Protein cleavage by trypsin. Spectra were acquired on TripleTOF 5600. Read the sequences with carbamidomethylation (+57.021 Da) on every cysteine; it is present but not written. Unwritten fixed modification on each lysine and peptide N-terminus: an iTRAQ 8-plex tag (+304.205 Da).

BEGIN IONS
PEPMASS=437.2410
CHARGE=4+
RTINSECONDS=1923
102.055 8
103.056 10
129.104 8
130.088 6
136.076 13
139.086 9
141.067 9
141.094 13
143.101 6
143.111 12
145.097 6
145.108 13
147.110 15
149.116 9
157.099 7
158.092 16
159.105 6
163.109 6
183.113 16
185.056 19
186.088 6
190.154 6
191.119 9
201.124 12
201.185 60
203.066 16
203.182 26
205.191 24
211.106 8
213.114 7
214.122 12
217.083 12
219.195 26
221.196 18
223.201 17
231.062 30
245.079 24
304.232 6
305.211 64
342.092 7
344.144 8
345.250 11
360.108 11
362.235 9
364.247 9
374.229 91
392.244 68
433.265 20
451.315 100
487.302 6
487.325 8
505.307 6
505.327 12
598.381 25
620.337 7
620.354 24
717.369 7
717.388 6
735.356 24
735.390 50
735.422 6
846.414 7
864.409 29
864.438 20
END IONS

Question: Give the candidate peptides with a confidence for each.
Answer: SLDDEVNAFK
Reliability: 0.99

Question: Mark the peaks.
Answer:
imm E	102.055
tag ion	305.211
internal LDD	344.144
a1	364.247
b1	392.244
y5-NH3(2+)	433.265
y1	451.315
b2-H2O	487.325
b2	505.327
y2	598.381
b3	620.354
b4-H2O	717.369
b4	735.390
b5-H2O	846.414
b5	864.438

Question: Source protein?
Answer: Septin-type G domain-containing protein (SEPTIN6, A0ABI7VUJ0), residues 631 to 640.

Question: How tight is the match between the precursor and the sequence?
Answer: The calculated value is m/z 437.2437, and the resulting error is -6.2 ppm.

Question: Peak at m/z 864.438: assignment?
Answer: Peak at m/z 864.438, assigned b5: the first 5 residues (SLDDE), charge 1+.

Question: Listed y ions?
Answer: y1 and y2.